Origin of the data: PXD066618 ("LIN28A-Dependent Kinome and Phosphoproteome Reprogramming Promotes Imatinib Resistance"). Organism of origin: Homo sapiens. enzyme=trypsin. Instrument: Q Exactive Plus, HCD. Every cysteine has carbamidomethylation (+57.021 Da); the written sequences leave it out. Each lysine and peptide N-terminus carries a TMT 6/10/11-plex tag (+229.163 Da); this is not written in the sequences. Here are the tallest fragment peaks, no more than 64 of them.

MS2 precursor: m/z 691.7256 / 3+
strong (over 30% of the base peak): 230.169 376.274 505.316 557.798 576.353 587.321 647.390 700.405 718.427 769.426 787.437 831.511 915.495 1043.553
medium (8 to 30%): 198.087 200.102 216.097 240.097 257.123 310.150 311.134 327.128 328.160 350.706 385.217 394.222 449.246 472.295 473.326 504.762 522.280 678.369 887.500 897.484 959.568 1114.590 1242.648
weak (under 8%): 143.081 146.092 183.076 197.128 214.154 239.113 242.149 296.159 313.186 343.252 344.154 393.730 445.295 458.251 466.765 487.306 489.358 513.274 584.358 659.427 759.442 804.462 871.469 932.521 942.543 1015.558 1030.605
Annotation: 376.274 -> y1 +K, 505.316 -> y2 +E, 576.353 -> y3 +A, 647.390 -> y4 +A, 718.427 -> y5 +A, 831.511 -> y6 +L, 959.568 -> y7 +Q, 1030.605 -> y8 +A, 343.252 -> b1 +I, 472.295 -> b2 +E, 587.321 -> b3 +D, 700.405 -> b4 +L, 787.437 -> b5 +S, 915.495 -> b6 +Q, 1043.553 -> b7 +Q, 1114.590 -> b8 +A, 1242.648 -> b9 +Q, 487.306 -> y2-H2O, 942.543 -> y7-NH3, 678.369 -> y11-H2O++, 769.426 -> b5-H2O, 897.484 -> b6-H2O, 759.442 -> a5, 887.500 -> a6, 1015.558 -> a7, 143.081 -> internal AA, 198.087 -> internal SQ-H2O, 200.102 -> internal QA, 214.154 -> internal QL-CO, 216.097 -> internal SQ, 242.149 -> internal QL, 257.123 -> internal QQ, 313.186 -> internal AQL, 328.160 -> internal QQA, 344.154 -> internal SQQ, 230.169 -> intact tag
First choice: IEDLSQQAQLAAAEK
Confidence in the match: very strong, 99%
Lower-ranked matches: none close
Formula: C84[13C]8H155N21[15N]2O30
Theoretical neutral mass: 2072.1519 Da
Precursor error: +1.5 ppm
Matched intensity: 79%
Bonds covered: 14 of 14
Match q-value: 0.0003
Source protein: Nascent polypeptide-associated complex subunit alpha (NACA, Q13765)
Species: Homo sapiens
Neutral mass: 2072.155 Da
Order taken from the database: none